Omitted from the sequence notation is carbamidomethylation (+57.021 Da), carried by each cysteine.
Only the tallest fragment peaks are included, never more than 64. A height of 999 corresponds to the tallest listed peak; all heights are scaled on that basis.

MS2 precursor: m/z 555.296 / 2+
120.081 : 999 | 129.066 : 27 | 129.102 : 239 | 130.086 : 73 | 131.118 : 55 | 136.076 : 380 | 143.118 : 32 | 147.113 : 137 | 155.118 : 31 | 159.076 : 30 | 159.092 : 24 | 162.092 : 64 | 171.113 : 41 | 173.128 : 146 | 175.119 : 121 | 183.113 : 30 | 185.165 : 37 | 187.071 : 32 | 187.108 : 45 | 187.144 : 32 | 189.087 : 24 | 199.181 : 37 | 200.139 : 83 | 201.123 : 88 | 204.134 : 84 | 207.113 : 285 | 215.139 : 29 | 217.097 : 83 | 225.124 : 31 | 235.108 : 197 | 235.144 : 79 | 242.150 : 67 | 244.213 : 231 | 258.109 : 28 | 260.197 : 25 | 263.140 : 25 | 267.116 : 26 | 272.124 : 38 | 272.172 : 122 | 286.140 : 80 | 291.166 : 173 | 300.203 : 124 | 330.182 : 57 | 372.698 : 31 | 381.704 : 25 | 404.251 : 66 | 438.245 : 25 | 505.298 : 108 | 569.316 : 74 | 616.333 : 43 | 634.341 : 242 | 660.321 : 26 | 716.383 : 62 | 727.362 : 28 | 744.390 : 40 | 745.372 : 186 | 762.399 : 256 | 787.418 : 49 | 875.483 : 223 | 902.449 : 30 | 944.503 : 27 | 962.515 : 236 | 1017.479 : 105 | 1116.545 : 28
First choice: FSLQETLSGK, 0.99
PTMs: none | Calculated mass: 1108.5764 Da | Cleavages seen: 9 of 9 | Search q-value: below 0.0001 | From protein: Ras-GAP domain-containing protein (EHI_002150, B1N462) | Taxon: Entamoeba histolytica | Residues the ladder does not order: none
Annotation: 120.081 -> imm(F), 129.102 -> y1-H2O, 130.086 -> y1-NH3, 147.113 -> y1, 173.128 -> internal SL-CO, 183.113 -> internal SL-H2O, 187.108 -> y2-NH3, 187.144 -> internal TL-CO, 201.123 -> internal SL, 204.134 -> y2, 207.113 -> a2, 215.139 -> internal TL, 217.097 -> b2-H2O, 235.108 -> b2, 242.150 -> internal LQ, 258.109 -> internal QE, 291.166 -> y3, 330.182 -> b3-H2O, 372.698 -> y7-H2O²⁺, 381.704 -> y7²⁺, 404.251 -> y4, 438.245 -> y8²⁺, 505.298 -> y5, 616.333 -> y6-H2O, 634.341 -> y6, 744.390 -> y7-H2O, 745.372 -> y7-NH3, 762.399 -> y7, 875.483 -> y8, 944.503 -> y9-H2O, 962.515 -> y9

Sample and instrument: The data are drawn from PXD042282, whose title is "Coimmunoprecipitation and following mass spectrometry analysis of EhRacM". organism=Entamoeba histolytica HM-1:IMSS. Sample conditions: strain: HM-1:IMSS; material: trophozoites; genotype: HA-EhRacM overexpression; treatment: DSP crosslinking; medium: BIS medium; extract: anti-HA co-immunoprecipitation eluate. The proteins were cleaved with trypsin. The instrument was Orbitrap Fusion Lumos.